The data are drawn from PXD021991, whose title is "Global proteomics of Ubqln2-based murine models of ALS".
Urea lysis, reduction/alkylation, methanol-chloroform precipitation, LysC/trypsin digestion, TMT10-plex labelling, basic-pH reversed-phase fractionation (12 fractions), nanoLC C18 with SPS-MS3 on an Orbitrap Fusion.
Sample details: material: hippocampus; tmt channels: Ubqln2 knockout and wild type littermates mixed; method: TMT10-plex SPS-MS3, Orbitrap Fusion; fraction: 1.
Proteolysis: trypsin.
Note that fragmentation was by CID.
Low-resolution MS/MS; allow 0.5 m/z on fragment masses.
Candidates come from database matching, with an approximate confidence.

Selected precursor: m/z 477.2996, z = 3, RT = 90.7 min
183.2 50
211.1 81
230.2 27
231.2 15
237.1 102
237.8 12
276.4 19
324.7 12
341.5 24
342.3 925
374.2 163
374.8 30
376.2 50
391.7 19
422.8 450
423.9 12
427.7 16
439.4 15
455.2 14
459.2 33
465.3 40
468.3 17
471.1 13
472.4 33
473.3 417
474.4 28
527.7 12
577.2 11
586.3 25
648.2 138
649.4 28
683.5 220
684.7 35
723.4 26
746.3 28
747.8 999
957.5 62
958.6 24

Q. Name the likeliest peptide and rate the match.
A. [TMT6plex]-EAFAVPLPK[TMT6plex] (confidence 99%)

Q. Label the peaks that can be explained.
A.
- 342.3: y4++
- 422.8: b6++
- 473.3: y2+
- 683.5: y4+
- 374.2: b5++
- 648.2: b4+
- 237.1: y2++
- 957.5: b7+
- 376.2: y1+
- 649.4: b4+ M+1
- 474.4: y2+ M+1
- 586.3: y3+
- 958.6: b7+ M+1
- 577.2: b3+

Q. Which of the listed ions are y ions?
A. y1, y2, y3 and y4.

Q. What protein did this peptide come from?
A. UPF0415 protein C7orf25 homolog (Q91WD4, Mus musculus), residues 405 to 413.

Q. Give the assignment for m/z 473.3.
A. The ion at m/z 473.3 is y2+, corresponding to the last 2 residues (PK), charge 1+.